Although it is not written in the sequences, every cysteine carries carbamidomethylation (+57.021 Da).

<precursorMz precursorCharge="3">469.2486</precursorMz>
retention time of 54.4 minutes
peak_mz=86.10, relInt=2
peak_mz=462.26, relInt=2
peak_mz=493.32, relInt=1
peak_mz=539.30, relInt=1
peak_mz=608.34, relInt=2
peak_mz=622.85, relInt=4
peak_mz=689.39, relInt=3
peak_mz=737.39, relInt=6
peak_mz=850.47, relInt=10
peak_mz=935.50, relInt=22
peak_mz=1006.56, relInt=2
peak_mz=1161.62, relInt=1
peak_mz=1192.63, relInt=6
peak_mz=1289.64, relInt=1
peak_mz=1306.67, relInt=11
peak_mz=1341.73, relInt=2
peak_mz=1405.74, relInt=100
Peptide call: VNDAGVIEDAKFK
Posterior probability: 99%
Monoisotopic mass: 1404.7249 Da
Error: -0.7 ppm
Explained intensity: 81%
Bond coverage: 8 of 12
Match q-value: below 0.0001
From protein: Iron-sulfur cluster assembly scaffold protein IscU (SAMN04488487_0981, A0ABY1T7S2)
Location: 47-59
Fragment ions:
peak_mz=86.10, relInt=2, ion=imm(L/I)
peak_mz=462.26, relInt=2, ion=?
peak_mz=493.32, relInt=1, ion=y4
peak_mz=539.30, relInt=1, ion=y10++
peak_mz=608.34, relInt=2, ion=y5
peak_mz=622.85, relInt=4, ion=?
peak_mz=689.39, relInt=3, ion=?
peak_mz=737.39, relInt=6, ion=y6
peak_mz=850.47, relInt=10, ion=y7
peak_mz=935.50, relInt=22, ion=?
peak_mz=1006.56, relInt=2, ion=y9
peak_mz=1161.62, relInt=1, ion=?
peak_mz=1192.63, relInt=6, ion=y11
peak_mz=1289.64, relInt=1, ion=y12-NH3
peak_mz=1306.67, relInt=11, ion=y12
peak_mz=1341.73, relInt=2, ion=?
peak_mz=1405.74, relInt=100, ion=precursor

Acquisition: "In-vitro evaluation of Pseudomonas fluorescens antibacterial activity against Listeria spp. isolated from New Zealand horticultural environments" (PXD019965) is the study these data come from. Sampled organism(s): Pseudomonas fluorescens. Pseudomonas fluorescens isolates from an apple packhouse that inhibit Listeria on solid media were profiled by whole-cell lysate proteomics to compare secretion system proteins, especially the type VI secretion system, among strains. Four strains were analysed. Cultures grown 24 h in BHI broth, pelleted; whole-cell lysates urea-denatured, cysteines alkylated with iodoacetamide, trypsin digested; nanoLC-MS/MS on TripleTOF 6600 with information-dependent acquisition, ProteinPilot search against UniProt P. fluorescens. Conditions of this sample: material: cells; medium: BHI broth; time: 24 h growth; extract: whole-cell lysate, tryptic digest. Protease for the digest: trypsin. For these measurements the instrument was TripleTOF 6600.